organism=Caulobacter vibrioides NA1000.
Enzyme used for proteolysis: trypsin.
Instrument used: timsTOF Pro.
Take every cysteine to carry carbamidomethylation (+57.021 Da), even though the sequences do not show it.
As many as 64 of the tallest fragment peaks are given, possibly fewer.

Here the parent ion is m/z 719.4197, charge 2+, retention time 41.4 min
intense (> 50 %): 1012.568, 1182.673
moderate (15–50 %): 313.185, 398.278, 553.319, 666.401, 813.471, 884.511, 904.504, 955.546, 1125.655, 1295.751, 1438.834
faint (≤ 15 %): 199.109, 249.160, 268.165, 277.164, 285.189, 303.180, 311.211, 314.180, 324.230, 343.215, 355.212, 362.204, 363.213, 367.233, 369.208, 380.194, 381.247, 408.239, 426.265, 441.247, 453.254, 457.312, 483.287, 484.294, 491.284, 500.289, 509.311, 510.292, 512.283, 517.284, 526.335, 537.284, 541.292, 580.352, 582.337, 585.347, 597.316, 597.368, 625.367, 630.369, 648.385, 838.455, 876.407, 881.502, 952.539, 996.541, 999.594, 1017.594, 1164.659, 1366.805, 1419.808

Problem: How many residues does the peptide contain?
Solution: 15 amino acid residues.

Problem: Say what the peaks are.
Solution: y3+ +GAR (303.180), y5+ +HL (553.319), y6+ +L (666.401), y7+ +F (813.471), y8+ +A (884.511), y9+ +A (955.546), y10+ +G (1012.568), y11+ +L (1125.655), y12+ +G (1182.673), y13+ +I (1295.751), y13++ (648.385), y14+ +A (1366.805), b4+ (313.185), b5+ +L (426.265), b6+ +G (483.287), b8+ +AA (625.367), a5+ (398.278), a8+ (597.368)

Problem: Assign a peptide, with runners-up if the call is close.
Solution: AAIGLGAAFLHLGAR
Estimated probability: 99%